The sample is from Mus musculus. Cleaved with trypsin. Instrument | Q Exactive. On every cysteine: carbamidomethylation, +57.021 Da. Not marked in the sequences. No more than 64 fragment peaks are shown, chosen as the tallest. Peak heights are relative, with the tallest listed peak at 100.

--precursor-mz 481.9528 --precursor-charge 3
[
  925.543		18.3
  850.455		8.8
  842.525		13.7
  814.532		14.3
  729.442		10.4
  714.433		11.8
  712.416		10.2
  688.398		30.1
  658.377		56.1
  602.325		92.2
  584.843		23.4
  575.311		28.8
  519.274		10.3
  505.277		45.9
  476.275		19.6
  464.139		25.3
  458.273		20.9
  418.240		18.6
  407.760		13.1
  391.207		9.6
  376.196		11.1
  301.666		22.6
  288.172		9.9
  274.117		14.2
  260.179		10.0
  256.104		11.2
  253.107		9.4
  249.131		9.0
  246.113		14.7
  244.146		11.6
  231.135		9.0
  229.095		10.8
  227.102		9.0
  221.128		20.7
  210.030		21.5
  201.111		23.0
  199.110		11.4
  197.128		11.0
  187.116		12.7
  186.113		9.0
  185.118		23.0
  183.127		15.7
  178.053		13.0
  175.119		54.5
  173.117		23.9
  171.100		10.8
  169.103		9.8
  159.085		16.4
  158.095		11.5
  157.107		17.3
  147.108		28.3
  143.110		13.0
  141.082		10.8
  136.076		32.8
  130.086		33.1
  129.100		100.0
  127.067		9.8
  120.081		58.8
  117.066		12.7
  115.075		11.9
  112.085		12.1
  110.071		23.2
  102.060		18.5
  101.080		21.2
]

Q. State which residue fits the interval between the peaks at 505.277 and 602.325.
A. The gap amounts to 97.048; the matching residue is proline (P) at residue mass 97.053.

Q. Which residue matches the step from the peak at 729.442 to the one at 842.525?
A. A gap of 113.083 fits leucine or isoleucine (L/I), residue mass 113.084.

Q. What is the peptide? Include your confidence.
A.
1. KFSRPLLPSAATR, probability 0.99

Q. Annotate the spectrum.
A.
- 175.119: y1
- 418.240: y4
- 505.277: y5
- 602.325: y6
- 301.666: y6 2+
- 925.543: y9
- 658.377: y12 2+
- 729.442: b6
- 842.525: b7
- 584.843: b11 2+
- 157.107: y1-H2O
- 158.095: y1-NH3
- 201.111: y4-NH3 2+
- 712.416: b6-NH3
- 814.532: a7
- 476.275: precursor-NH3 3+
- 391.207: internal-FSR
- 120.081: imm F

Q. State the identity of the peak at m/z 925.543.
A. m/z 925.543 is y9: the last 9 residues (PLLPSAATR), charge 1+.

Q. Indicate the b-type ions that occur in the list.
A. b6, b7 and b11.